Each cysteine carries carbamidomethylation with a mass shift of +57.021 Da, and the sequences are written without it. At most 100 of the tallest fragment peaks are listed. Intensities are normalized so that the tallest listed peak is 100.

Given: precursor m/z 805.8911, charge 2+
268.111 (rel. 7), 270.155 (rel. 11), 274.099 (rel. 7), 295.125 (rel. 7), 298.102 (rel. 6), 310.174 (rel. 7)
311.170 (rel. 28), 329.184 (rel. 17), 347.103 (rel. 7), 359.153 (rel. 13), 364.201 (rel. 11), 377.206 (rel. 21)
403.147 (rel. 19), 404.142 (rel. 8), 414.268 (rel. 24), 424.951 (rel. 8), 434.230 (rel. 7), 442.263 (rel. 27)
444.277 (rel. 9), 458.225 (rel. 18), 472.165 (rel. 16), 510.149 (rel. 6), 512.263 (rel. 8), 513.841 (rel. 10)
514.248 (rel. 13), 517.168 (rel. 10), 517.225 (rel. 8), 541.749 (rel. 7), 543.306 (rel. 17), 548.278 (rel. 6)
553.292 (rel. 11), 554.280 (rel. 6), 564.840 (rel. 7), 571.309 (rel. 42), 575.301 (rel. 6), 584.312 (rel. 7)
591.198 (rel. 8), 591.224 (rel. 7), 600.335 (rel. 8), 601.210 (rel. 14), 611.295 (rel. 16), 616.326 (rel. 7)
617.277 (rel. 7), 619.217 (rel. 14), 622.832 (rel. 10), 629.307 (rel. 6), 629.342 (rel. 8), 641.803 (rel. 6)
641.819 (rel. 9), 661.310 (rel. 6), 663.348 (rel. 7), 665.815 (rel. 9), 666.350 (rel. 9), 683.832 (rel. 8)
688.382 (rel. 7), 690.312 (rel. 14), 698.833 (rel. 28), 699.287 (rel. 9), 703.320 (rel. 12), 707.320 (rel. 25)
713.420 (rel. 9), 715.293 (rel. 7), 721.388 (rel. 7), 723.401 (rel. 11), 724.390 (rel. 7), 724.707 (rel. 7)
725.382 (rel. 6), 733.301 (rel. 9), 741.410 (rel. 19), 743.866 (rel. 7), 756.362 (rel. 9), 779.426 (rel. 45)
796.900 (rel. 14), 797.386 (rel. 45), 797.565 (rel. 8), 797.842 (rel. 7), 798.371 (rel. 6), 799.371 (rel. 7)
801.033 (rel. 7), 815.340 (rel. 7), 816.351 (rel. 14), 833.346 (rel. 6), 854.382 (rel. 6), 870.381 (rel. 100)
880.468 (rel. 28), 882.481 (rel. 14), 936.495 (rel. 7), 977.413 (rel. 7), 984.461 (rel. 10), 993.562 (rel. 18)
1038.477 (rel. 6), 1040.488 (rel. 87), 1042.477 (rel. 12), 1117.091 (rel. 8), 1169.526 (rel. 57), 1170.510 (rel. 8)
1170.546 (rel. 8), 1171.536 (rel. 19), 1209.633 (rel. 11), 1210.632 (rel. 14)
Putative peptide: LTNLEGIYNSETEK
Conf.: firm
Lower-ranked matches: none close
Formula: C69H111N17O27
Theoretical neutral mass: 1609.7835 Da
Precursor error: -9.9 ppm
Backbone bonds with an ion: 7 of 13
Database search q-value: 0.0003
Taxon: Homo sapiens
Measured neutral mass: 1609.768 Da
Residues whose order the peaks leave open: L1-T2, G6-I7, N9-E11, T12-K14
Identified fragments: y7+ 870.38 | y9+ 1040.49 | y10+ 1169.53 | prec-NH3++ 797.39 | b5+ 571.31 | y12++ 698.83 | b3-H2O+ 311.17 | b4+ 442.26 | y6+ 707.32 | a4+ 414.27 | y3+ 377.21 | b7+ 741.41 | internal-TNLE 458.23 | b3+ 329.18 | b6-NH3+ 611.30 | y12-NH3++ 690.31 | prec-H2O++ 796.90 | b5-H2O+ 553.29 | b7-H2O+ 723.40 | y11++ 641.82 | a7+ 713.42 | b7-NH3+ 724.39 | b5-NH3+ 554.28

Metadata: In terms of species, the sample is from Homo sapiens. Sample conditions: strain: NCI-H295R; treatment: anti-Golm1 (GP73) antibody pull-down; extract: immunoprecipitation. Protease used: trypsin. Mass spectrometer used: Bruker Daltonics timsTOF series.